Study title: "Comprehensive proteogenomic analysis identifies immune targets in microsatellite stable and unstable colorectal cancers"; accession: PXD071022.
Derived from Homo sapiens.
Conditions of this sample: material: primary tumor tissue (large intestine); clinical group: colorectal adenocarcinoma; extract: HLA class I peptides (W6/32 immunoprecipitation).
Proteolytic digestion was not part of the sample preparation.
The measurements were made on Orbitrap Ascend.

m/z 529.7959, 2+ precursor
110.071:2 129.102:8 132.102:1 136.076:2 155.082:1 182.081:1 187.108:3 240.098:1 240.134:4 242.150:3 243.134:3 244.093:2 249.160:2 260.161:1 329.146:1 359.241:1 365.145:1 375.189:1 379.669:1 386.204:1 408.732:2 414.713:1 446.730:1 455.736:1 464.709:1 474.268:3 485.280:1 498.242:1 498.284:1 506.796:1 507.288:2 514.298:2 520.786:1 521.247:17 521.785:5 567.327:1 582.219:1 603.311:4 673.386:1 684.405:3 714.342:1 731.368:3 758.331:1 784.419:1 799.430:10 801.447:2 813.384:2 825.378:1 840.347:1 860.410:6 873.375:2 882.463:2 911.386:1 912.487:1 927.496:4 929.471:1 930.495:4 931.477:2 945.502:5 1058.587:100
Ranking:
1) KEQKAVDQL	0.99
Theoretical neutral mass: 1057.5768 Da
Error: +0.4 ppm
Explained intensity: 60%
Bond coverage: 7 of 8
Precursor neutral mass: 1057.577 Da
Residues whose order the peaks leave open: A5-V6
Labelled peaks:
132.102,y1
240.134,b2-18
242.150,y2-18
243.134,y2-17
260.161,y2
375.189,y3
386.204,b3
455.736,b8-17^2
514.298,b4
520.786,precursor-18^2
567.327,b5-18
673.386,y6
684.405,b6
784.419,y7-17
799.430,b7
801.447,y7
912.487,y8-18
927.496,b8
930.495,y8
1058.587,precursor
Further peaks fit a co-eluting peptide: QAEQEDRAL, 2+, precursor 530.26. Ions: b3 329.146, y3 359.241, y4 474.268, y5 603.311, y6 731.368, y7 860.410